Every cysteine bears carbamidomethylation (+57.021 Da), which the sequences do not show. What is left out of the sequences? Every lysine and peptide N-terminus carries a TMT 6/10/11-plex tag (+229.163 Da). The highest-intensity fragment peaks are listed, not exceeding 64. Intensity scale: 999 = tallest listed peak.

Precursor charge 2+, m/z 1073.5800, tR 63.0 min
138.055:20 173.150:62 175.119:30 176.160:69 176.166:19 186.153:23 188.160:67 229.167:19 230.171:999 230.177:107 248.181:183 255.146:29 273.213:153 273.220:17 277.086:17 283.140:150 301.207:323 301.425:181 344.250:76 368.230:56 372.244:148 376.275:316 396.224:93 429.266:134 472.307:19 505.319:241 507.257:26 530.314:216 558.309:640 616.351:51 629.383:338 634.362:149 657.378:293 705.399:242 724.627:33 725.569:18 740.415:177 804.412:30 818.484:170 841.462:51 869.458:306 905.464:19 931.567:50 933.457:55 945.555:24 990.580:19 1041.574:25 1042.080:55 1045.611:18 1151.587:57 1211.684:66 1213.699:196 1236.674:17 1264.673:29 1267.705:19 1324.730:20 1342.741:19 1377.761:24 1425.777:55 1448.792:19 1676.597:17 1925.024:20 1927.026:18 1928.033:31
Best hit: AAGEVM(ox)EPANLLAEEK
Probability: 99%
Modified residues: oxidation on M6
Formula: C87[13C]8H158N20[15N]2O31S
Monoisotopic mass: 2145.1393 Da
Explained intensity: 82%
Bond coverage: 14 of 15
Measured neutral mass: 2145.145 Da
Residues whose order the peaks leave open: P8-A9
Interpreted peaks: 230.171 = cleaved tag; 273.213 = a1; 277.086 = M(ox)E internal; 283.140 = PAN internal; 301.207 = b1; 344.250 = a2; 372.244 = b2; 376.275 = y1; 396.224 = PANL internal; 429.266 = b3; 505.319 = y2; 530.314 = a4; 558.309 = b4; 616.351 = y3-H2O; 629.383 = a5; 634.362 = y3; 657.378 = b5; 705.399 = y4; 740.415 = b6-CH4SO; 804.412 = b6; 818.484 = y5; 869.458 = b7-CH4SO; 905.464 = a7; 931.567 = y6; 933.457 = b7; 1041.574 = precursor-CH4SO^2; 1042.080 = precursor-CH4SO^2 iso1; 1045.611 = y7; 1151.587 = b10-CH4SO; 1213.699 = y9; 1264.673 = b11-CH4SO; 1324.730 = y10-H2O; 1342.741 = y10; 1377.761 = b12-CH4SO; 1425.777 = y11-CH4SO; 1448.792 = b13-CH4SO

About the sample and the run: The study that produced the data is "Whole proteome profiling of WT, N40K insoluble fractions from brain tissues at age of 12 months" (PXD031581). The sample originates from Mus musculus. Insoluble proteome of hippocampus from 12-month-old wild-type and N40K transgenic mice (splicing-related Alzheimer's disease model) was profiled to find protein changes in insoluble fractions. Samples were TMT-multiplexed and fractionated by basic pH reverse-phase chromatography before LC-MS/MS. Hippocampus extracted with RIPA; insoluble pellet in 8 M urea/2% SDS, in-gel digestion, TMT labeling, basic pH RP-HPLC into 80 fractions, 2.5 h C18 nanoLC gradient, Q Exactive HF data-dependent MS/MS. Experimental condition: run type: fraction series; material: hippocampus; time: 12 months of age; extract: RIPA-insoluble fraction (8 M urea, 2% SDS); tmt mix: wild type and N40K transgenic; fraction: 33. Protein cleavage by trypsin. Setup: Q Exactive HF, HCD.